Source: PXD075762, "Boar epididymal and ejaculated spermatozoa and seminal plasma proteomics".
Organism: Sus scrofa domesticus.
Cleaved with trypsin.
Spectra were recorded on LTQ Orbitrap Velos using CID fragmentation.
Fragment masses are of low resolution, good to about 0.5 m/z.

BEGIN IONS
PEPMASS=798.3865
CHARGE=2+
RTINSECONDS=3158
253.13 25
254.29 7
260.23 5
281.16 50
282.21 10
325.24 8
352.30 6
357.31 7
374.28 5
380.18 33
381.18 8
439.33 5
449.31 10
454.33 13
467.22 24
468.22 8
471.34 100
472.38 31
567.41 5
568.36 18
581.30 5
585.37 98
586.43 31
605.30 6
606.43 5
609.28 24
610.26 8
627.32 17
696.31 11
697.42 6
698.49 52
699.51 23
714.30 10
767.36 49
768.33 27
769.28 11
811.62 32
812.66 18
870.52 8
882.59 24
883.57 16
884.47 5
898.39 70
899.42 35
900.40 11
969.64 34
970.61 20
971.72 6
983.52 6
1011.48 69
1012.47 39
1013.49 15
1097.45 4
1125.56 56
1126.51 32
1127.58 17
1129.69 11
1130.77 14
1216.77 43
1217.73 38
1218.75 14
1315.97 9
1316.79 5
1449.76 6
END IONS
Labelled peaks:
  260.23 y2 +LK
  374.28 y3 +N
  471.34 y4 +P
  585.37 y5 +N
  698.49 y6 +L
  811.62 y7 +L
  882.59 y8 +A
  969.64 y9 +S
  1129.69 y10 +C[Carbamidomethyl]
  1216.77 y11 +S
  281.16 b2 +C[Pyro-carbamidomethyl]H
  380.18 b3 +V
  467.22 b4 +S
  627.32 b5 +C[Carbamidomethyl]
  714.30 b6 +S
  898.39 b8 +AL
  1011.48 b9 +L
  1125.56 b10 +N
  1449.76 b13 +PNL
  357.31 y3-NH3
  454.33 y4-NH3
  567.41 y5-H2O
  568.36 y5-NH3
  449.31 b4-H2O
  609.28 b5-H2O
  696.31 b6-H2O
  767.36 b7-H2O
  253.13 a2
  352.30 a3
  439.33 a4
  983.52 a9
  1097.45 a10
  381.18 b3 iso1
  468.22 b4 iso1
  472.38 y4 iso1
  586.43 y5 iso1
  610.26 b5-H2O iso1
  697.42 b6-H2O iso1
  699.51 y6 iso1
  768.33 b7-H2O iso1
  812.66 y7 iso1
  883.57 y8 iso1
  899.42 b8 iso1
  970.61 y9 iso1
  1012.47 b9 iso1
  1126.51 b10 iso1
  1217.73 y11 iso1
Interpretation: C[Pyro-carbamidomethyl]HVSC[Carbamidomethyl]SALLNPNLK
Estimated confidence: moderate, 75%
Measured neutral mass: 1594.758 Da